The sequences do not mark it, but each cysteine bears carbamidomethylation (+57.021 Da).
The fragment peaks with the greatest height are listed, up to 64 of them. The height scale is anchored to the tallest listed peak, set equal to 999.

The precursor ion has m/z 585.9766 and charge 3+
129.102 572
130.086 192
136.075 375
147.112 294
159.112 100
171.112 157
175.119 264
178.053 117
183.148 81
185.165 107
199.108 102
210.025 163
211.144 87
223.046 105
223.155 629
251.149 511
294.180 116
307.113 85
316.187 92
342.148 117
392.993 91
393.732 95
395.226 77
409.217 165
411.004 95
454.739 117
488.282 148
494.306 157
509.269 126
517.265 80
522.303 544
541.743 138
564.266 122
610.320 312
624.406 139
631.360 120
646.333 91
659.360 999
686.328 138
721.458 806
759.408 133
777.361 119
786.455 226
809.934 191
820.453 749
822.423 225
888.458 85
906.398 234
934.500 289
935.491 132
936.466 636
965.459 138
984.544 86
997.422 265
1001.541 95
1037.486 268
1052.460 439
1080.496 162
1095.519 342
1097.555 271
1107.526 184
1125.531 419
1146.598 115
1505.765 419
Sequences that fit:
- HITGLHYNPITNTFK (confidence 0.50)
- HITGLHYNPLTNTFK (confidence 0.50)
These differ only by I and L, which have the same mass.
Measured neutral mass: 1754.908 Da
What each peak is, taking the likeliest candidate:
mz,ion
129.10,y1-H2O
130.09,y1-NH3
136.08,Imm-Y
147.11,y1
171.11,internal GL
183.15,internal PI-CO
211.14,internal PI
223.16,a2
251.15,b2
294.18,y2
395.23,y3
409.22,b4
494.31,a5
509.27,y4
517.27,b9++
522.30,b5
610.32,y5
659.36,b6
809.93,y14++
820.45,y7
822.42,b7
934.50,y8
936.47,b8
1097.56,y9
1146.60,b10
1505.77,y13

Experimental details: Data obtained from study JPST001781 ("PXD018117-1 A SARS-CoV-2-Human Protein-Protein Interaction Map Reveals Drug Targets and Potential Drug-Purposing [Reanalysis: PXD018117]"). Cleavage enzyme: trypsin. For these measurements the instrument was Q Exactive Plus.